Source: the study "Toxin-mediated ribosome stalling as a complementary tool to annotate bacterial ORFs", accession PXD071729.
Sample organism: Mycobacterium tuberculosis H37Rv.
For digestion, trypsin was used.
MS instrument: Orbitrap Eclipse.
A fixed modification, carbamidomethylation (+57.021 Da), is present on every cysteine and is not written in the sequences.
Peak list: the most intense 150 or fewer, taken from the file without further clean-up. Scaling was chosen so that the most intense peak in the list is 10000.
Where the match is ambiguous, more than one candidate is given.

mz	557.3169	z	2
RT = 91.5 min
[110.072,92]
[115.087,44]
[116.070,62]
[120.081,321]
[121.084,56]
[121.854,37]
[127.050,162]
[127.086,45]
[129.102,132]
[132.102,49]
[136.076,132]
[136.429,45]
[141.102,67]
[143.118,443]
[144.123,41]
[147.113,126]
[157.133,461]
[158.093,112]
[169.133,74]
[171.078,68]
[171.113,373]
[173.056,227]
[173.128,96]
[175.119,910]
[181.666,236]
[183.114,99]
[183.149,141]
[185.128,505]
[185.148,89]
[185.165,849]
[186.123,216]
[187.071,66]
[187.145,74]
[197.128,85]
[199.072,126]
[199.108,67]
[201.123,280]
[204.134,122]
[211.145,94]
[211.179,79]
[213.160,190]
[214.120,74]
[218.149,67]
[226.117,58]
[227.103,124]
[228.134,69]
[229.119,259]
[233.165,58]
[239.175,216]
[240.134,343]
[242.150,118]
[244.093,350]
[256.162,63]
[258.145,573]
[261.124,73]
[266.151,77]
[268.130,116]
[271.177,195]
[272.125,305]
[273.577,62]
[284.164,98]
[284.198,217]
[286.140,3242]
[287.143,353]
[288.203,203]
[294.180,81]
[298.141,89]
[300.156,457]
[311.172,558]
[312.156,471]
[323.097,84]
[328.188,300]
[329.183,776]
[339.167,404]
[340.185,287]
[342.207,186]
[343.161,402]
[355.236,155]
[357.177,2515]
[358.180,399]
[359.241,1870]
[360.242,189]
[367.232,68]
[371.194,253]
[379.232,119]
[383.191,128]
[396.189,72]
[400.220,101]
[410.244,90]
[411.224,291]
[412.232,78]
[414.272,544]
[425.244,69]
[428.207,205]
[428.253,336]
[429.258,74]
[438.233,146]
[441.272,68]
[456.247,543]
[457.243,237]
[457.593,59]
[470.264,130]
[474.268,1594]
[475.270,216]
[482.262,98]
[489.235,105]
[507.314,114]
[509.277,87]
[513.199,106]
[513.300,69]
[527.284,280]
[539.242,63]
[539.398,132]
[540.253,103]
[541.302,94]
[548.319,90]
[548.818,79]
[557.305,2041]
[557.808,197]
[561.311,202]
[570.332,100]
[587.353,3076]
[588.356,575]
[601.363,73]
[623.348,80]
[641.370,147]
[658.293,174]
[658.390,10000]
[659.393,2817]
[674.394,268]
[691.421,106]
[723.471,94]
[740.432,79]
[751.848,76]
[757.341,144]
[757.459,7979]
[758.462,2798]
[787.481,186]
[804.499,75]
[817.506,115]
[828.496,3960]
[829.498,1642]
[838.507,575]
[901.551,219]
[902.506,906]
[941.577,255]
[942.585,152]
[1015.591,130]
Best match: GDLAVAIDALR - secure
Mods: none | Calculated mass: 1112.6190 Da | Share of listed intensity explained: 75% | Bond coverage: 9 of 10 | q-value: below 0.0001 | Protein's organism: Mycobacterium tuberculosis | Neutral mass: 1112.619 Da | Stretches of unproven order: G1-D2
Annotation:
- y6, 658.390
- y7, 757.459
- y8, 828.496
- b3, 286.140
- y5, 587.353
- y6 M+1, 659.393
- y7 M+1, 758.462
- b4, 357.177
- y3, 359.241
- y8 M+1, 829.498
- y4, 474.268
- y1, 175.119
- a4, 329.183
- y5 M+1, 588.356
- a3, 258.145
- b5, 456.247
- int LA, 185.128
- int LA-28, 157.133
- int DLA, 300.156
- int AV-28, 143.118
- b4-18, 339.167
- b4 M+1, 358.180
- int AV, 171.113
- b3 M+1, 287.143
- a5, 428.253
- b6, 527.284
- int DL-28, 201.123
- int DL, 229.119
- y9, 941.577
- int AIDA, 371.194
- y4-17, 457.243
- b2, 173.056
- int LAV, 284.198
- y4 M+1, 475.270
- y2, 288.203
- y2-17, 271.177
- y3 M+1, 360.242
- int LAVA, 355.236
- y9 M+1, 942.585
- b5-18, 438.233
- y7^2+, 379.232
- int AVA, 242.150
- b3-18, 268.130
- y1-17, 158.093
- b6-18, 509.277
- y5^2+, 294.180
- y7-17, 740.432
- a5 M+1, 429.258
- int DA, 187.071
- int AV-28 M+1, 144.123
Looks chimeric with: VIDLIM(+15.99)PIGK/2 at m/z 557.83, with y1 147.113, y2 204.134, b2 213.160, b3 328.188, y4 414.272, b4 441.272, y5 561.311, y6 674.394, y7 787.481, y8 902.506, y9 1015.591